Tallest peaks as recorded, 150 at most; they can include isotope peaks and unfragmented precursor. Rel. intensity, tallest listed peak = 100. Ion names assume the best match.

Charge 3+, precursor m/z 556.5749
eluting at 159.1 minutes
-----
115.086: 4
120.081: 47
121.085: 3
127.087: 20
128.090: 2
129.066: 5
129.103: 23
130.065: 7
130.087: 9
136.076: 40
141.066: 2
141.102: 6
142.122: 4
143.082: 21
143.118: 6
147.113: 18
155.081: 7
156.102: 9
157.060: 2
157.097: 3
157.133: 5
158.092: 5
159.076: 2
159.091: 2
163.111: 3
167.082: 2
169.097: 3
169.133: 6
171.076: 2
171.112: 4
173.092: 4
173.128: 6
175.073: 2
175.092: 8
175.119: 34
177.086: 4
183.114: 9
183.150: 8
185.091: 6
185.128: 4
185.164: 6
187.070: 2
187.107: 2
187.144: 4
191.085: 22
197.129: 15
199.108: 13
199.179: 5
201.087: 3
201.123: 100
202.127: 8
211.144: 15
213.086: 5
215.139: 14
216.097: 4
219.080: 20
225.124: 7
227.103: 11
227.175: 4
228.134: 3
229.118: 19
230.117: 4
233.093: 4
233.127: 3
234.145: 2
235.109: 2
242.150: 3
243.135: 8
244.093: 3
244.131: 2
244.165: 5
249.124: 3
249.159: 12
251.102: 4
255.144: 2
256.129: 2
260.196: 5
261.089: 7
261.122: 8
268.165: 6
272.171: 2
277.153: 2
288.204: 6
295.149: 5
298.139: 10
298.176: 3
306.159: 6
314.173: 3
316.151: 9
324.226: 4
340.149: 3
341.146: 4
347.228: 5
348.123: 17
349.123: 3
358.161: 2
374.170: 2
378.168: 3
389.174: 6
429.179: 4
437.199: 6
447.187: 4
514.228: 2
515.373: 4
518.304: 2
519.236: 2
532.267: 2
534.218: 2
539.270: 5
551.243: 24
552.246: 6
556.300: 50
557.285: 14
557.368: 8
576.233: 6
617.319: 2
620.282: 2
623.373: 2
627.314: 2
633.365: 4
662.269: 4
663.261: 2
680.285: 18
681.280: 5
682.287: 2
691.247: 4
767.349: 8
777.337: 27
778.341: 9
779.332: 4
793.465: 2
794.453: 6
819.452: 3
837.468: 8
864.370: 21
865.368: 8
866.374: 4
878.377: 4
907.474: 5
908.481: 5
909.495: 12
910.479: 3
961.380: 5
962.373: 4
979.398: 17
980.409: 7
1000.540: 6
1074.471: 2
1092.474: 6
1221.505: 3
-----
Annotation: 175.119 y1, 306.159 y2, 437.199 y3, 551.243 y4, 680.285 y5, 777.337 y6, 389.174 y6++, 864.370 y7, 979.398 y8, 1092.474 y9, 229.118 b2, 316.151 b3, 447.187 b4, 576.233 b5, 158.092 y1-NH3, 534.218 y4-NH3, 662.269 y5-H2O, 663.261 y5-NH3, 961.380 y8-H2O, 1074.471 y9-H2O, 298.139 b3-H2O, 429.179 b4-H2O, 201.123 a2, 340.149 int(EID-H2O), 341.146 int(PEN), 348.123 int(SME), 358.161 int(EID), 202.127 a2 iso1, 349.123 int(SME) iso1, 552.246 y4 iso1, 778.341 y6 iso1, 865.368 y7 iso1, 866.374 y7 iso2, 980.409 y8 iso1
Best candidate: DISMEIDSPENMMR (near certain)
Modifications: none; Chemical formula: C66H110N18O26S3; Calculated mass: 1666.7001 Da; Mass error: +1.7 ppm; Matched intensity: 35%; Bonds covered: 12 of 13; Measured neutral mass: 1666.703 Da

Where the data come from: Species of origin: Homo sapiens. Conditions of this sample: material: cell line; strain: OVCAR3. The digest was prepared with trypsin. Fragmentation: HCD.